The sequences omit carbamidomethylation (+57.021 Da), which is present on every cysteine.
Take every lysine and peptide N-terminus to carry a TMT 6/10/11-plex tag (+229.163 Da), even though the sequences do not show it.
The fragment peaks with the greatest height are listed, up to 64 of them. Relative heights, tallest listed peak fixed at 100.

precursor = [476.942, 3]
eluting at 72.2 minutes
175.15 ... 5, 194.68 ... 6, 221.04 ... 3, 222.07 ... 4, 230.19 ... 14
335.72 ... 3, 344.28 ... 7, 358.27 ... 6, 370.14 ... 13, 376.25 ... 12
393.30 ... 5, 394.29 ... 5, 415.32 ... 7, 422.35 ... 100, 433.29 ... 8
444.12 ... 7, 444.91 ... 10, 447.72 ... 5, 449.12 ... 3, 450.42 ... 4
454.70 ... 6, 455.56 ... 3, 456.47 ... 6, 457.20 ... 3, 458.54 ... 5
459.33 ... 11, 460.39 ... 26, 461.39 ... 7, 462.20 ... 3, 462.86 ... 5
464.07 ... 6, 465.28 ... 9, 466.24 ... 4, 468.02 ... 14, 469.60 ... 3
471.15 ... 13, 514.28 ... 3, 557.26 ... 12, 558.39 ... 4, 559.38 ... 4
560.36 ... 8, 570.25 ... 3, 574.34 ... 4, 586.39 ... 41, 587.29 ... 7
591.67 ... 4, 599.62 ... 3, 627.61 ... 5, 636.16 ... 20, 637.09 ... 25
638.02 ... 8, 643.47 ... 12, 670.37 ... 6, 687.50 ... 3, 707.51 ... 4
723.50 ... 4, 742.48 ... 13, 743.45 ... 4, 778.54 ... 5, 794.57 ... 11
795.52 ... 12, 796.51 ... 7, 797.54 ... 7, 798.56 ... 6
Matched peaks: 175.15 (y1), 574.34 (y5), 687.50 (y6), 344.28 (y6(2+)), 230.19 (y6(3+)), 422.35 (y8(2+)), 358.27 (b1), 586.39 (b3), 643.47 (b4), 742.48 (b5), 370.14 (y3-18), 587.29 (b3 isotope), 743.45 (b5 isotope)
Peptide candidates:
1) QLDGVLGERGR (very high)
Modifications: only the fixed ones
Chemical formula: C57[13C]4H106N19[15N]O19
Calculated monoisotopic mass: 1427.8048 Da
Bonds covered: 6 of 10
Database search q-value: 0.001
Source protein: Keratin, type II cytoskeletal 5 (Krt5, Q922U2)
Location: 223-233

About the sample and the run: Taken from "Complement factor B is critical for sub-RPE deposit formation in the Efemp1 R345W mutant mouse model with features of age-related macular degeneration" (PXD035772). The biological source of the sample is Mus musculus. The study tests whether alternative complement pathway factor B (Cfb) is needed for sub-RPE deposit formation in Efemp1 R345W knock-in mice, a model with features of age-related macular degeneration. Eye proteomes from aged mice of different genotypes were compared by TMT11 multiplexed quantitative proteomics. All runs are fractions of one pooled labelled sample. Enzyme: trypsin. Tandem mass spectra were obtained on Orbitrap Fusion Lumos by means of CID fragmentation. The fragment scans are low resolution (about ±0.5 m/z).